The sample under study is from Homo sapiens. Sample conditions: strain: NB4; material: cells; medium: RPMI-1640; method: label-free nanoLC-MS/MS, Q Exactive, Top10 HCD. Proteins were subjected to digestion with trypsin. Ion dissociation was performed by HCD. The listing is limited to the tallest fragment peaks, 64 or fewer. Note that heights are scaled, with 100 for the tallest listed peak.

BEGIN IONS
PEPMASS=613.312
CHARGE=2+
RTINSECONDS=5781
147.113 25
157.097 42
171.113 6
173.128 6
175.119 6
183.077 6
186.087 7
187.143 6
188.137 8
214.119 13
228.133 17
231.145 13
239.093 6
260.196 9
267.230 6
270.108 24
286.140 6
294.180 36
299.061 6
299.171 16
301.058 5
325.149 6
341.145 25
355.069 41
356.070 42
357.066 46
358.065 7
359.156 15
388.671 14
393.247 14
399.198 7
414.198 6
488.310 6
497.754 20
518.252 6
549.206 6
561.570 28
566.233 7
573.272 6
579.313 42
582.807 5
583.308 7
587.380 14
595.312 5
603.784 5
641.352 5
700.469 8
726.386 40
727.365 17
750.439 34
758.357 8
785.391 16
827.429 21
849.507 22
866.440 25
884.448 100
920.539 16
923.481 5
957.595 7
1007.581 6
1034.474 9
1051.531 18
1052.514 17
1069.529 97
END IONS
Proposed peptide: [Carbamyl]-IGQGTFGEVFK (99%)
Modifications: carbamylation on the N-terminus | Chemical formula: C56H84N14O17 | Residues the ladder does not order: G7-E8
Annotated peaks: [(147.113, "y1"), (157.097, "b1"), (186.087, "GQ internal"), (214.119, "b2"), (286.140, "GEV internal"), (294.180, "y2"), (325.149, "b3-NH3"), (393.247, "y3"), (399.198, "b4"), (497.754, "y9-H2O^2+"), (579.313, "y5"), (726.386, "y6"), (827.429, "y7"), (866.440, "y8-H2O"), (884.448, "y8"), (1052.514, "y10-NH3"), (1069.529, "y10")]